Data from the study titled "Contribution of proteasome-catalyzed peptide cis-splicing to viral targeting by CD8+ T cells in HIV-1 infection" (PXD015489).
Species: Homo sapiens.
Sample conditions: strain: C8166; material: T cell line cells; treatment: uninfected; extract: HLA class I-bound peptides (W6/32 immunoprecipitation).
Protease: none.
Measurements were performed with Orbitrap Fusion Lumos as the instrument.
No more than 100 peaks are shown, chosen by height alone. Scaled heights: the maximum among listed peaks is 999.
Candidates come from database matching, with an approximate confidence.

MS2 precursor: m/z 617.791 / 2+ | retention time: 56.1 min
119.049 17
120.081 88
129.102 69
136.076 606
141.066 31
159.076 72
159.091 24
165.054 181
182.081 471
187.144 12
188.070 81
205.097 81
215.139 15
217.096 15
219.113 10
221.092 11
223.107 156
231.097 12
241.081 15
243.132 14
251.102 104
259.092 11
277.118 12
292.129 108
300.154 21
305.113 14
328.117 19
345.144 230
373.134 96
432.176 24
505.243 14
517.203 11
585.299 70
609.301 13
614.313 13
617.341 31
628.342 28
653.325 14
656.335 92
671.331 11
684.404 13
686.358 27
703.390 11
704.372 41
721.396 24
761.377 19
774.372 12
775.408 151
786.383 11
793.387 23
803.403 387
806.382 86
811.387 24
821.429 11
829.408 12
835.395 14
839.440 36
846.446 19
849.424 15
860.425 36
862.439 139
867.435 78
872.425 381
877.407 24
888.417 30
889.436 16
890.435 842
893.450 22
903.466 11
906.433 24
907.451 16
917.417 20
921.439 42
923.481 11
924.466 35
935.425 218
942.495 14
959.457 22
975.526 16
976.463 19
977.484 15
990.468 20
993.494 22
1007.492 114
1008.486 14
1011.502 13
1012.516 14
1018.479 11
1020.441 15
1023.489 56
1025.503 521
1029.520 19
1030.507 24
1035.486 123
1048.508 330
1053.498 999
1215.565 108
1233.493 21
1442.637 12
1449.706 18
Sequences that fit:
1) GELERAFSYY (0.99)
Calculated monoisotopic mass: 1233.5666 Da; Taxon: Homo sapiens; Neutral mass: 1233.567 Da; Residues whose order the peaks leave open: G1-E2
Fragment assignments: imm. F 120.081 | imm. Y 136.076 | a2 159.076 | y1 182.081 | internal-EL-CO 215.139 | internal-AF 219.113 | internal-SY-CO 223.107 | internal-EL 243.132 | internal-SY 251.102 | b3 300.154 | y2 345.144 | y3 432.176 | b5 585.299 | a6 628.342 | b6 656.335 | a7 775.408 | b7-NH3 786.383 | b7 803.403 | y6 806.382 | a8 862.439 | b8-H2O 872.425 | b8 890.435 | y7-H2O 917.417 | y7 935.425 | a9 1025.503 | y8-H2O 1030.507 | b9-H2O 1035.486 | y8 1048.508 | b9 1053.498